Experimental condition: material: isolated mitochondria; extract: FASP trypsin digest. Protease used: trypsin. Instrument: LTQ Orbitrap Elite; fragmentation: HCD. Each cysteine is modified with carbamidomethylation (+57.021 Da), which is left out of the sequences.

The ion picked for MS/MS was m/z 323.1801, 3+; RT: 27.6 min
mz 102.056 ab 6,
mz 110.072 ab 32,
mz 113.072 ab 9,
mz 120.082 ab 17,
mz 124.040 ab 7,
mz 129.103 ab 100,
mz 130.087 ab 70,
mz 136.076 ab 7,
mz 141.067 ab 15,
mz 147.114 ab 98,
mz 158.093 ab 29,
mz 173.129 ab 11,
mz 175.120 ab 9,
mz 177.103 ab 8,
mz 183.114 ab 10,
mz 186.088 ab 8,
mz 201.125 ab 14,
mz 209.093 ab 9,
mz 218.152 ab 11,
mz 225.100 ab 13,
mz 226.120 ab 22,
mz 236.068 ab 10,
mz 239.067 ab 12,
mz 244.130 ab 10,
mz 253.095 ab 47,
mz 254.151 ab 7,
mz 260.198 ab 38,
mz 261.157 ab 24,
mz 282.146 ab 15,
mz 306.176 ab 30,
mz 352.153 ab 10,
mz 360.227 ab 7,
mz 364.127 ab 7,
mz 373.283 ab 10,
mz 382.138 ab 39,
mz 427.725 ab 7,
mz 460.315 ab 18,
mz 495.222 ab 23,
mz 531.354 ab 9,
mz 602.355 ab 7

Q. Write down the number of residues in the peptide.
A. Number of residues: 8.

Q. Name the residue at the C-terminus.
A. It is lysine (K).

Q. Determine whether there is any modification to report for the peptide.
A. None to report.

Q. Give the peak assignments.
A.
mz,ion
102.06,Imm-E
110.07,Imm-H
129.10,y1-H2O
130.09,y1-NH3
147.11,y1
201.13,a2
244.13,y2-NH3
261.16,y2
360.23,y3
364.13,int(DHE-H2O)
382.14,int(DHE)
427.73,y7 2+
495.22,b4
602.36,y5

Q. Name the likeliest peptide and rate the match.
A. LDHELVNK, very high

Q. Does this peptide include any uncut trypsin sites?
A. No.

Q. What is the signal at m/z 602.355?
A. At m/z 602.355: y5, corresponding to the last 5 residues (ELVNK), charge 1+.

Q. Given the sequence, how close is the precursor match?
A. Against the calculated m/z of 323.1784, the error is +5.2 ppm.